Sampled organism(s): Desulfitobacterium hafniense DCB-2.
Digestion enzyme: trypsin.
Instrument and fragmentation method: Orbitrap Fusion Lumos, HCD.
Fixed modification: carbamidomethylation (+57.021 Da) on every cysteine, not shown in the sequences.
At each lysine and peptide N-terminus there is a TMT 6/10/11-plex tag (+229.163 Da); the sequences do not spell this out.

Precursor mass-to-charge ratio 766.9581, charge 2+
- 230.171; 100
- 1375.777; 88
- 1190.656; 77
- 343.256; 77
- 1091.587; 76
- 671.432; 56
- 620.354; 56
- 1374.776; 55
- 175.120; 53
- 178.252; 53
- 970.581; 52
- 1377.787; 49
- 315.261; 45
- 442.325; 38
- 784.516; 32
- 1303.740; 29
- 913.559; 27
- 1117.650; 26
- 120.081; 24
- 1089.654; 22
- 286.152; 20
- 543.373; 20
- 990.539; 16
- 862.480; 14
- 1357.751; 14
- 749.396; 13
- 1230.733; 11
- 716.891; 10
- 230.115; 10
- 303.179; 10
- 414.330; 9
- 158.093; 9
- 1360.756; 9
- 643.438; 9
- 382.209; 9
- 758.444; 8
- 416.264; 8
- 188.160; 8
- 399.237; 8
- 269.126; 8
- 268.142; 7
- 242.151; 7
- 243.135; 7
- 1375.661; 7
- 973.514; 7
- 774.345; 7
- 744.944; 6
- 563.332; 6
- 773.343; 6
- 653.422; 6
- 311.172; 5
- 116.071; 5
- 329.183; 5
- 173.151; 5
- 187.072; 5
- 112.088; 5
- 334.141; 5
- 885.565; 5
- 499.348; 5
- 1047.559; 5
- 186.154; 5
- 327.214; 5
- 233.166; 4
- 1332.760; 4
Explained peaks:
112.088 Imm-R-NH3
120.081 Imm-F
158.093 y1-NH3
175.120 y1
187.072 int(EG)
230.115 int(TQ)
230.171 whole tag
242.151 int(QL)
243.135 int(LE)
286.152 y2-NH3
303.179 y2
311.172 int(VTQ-H2O)
315.261 a1
329.183 int(VTQ)
334.141 int(EGF)
343.256 b1
399.237 y3-NH3
414.330 a2
416.264 y3
442.325 b2
543.373 b3
563.332 y4
620.354 y5
643.438 a4
653.422 b4-H2O
671.432 b4
749.396 y6
758.444 precursor-NH3 2+
784.516 b5
862.480 y7
885.565 a6
913.559 b6
970.581 b7
973.514 y8-NH3
990.539 y8
1089.654 a8
1091.587 y9
1117.650 b8
1190.656 y10
1230.733 b9
Proposed peptide: LVTQLEGFLQR
Probability: 0.99
Competing matches: -
Monoisotopic mass: 1531.8925 Da
Error: +6.0 ppm
Matched intensity: 71%
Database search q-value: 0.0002
Measured neutral mass: 1531.902 Da